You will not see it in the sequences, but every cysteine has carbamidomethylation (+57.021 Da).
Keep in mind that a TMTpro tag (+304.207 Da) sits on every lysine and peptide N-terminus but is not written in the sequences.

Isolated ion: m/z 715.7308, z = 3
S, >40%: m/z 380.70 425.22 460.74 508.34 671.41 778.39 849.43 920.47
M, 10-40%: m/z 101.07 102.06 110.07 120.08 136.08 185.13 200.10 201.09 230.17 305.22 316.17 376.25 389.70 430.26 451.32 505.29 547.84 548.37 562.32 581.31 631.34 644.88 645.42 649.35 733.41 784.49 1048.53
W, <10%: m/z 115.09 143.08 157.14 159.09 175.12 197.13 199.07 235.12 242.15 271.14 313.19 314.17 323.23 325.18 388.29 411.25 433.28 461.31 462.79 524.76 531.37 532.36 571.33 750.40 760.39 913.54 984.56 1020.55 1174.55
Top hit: AEGSEAAQLAEIYGK (almost certain)
Mods: only the fixed ones
Monoisotopic mass: 2144.1610 Da
Precursor mass error: +4.4 ppm
Cleavages seen: 13 of 14
From protein: ATP-binding cassette sub-family F member 3 (Abcf3, Q8K268)
Location: 280-294
Order not fixed by the main ion series: L9-A10
Annotation: 101.07 is imm(Q), 102.06 is imm(E), 115.09 is internal-AA-CO, 136.08 is imm(Y), 143.08 is internal-AA, 157.14 is internal-LA-CO, 185.13 is internal-LA, 200.10 is internal-AQ, 201.09 is internal-EA, 242.15 is internal-QL, 271.14 is internal-AAQ, 305.22 is intact tag, 313.19 is internal-AQL, 314.17 is internal-LAE, 376.25 is b1, 451.32 is y1, 505.29 is b2, 508.34 is y2, 562.32 is b3, 631.34 is b4-H2O, 649.35 is b4, 671.41 is y3, 750.40 is a5, 760.39 is b5-H2O, 778.39 is b5, 784.49 is y4, 849.43 is b6, 913.54 is y5, 920.47 is b7, 1048.53 is b8

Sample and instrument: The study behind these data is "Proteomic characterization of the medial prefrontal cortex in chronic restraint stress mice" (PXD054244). The specimen is from Mus musculus. The sample: material: medial prefrontal cortex. Enzymatic digestion was performed using trypsin. Spectra were acquired on Orbitrap Fusion Lumos.